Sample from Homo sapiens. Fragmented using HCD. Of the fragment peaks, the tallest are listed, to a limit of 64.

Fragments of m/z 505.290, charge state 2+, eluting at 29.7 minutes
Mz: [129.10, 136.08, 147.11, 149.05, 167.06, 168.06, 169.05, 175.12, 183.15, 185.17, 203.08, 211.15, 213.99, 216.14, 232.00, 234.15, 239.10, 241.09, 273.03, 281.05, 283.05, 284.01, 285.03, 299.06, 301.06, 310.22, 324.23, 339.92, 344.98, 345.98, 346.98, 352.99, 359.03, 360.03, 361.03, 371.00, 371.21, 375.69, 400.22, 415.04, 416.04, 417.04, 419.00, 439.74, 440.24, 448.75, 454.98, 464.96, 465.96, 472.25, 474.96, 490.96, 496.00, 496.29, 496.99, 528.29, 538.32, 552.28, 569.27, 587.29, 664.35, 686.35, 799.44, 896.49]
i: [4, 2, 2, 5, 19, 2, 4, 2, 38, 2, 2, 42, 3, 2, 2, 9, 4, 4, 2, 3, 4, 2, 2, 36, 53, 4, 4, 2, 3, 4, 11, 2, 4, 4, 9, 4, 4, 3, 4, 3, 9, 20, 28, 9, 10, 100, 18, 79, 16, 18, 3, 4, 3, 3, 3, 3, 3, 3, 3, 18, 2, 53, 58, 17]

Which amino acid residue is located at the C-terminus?
Lysine (K).

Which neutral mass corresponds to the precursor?
From (m/z − 1.00728) × 2 we get 1008.565 Da.

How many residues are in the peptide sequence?
Number of residues: 9.

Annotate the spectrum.
129.10 [y1-H2O] | 147.11 [y1] | 183.15 [a2] | 211.15 [b2] | 216.14 [y2-H2O] | 234.15 [y2] | 310.22 [internal-PLV] | 324.23 [b3] | 371.21 [y3] | 400.22 [y7^2] | 439.74 [y8-H2O^2] | 440.24 [y8-H2O^2 isotope] | 448.75 [y8^2] | 472.25 [y4] | 538.32 [b5] | 569.27 [y5-H2O] | 587.29 [y5] | 686.35 [y6] | 799.44 [y7] | 896.49 [y8]

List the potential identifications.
{"LPLVDTHSK": "99%"}

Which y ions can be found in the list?
y1, y2, y3, y4, y5, y6, y7 and y8.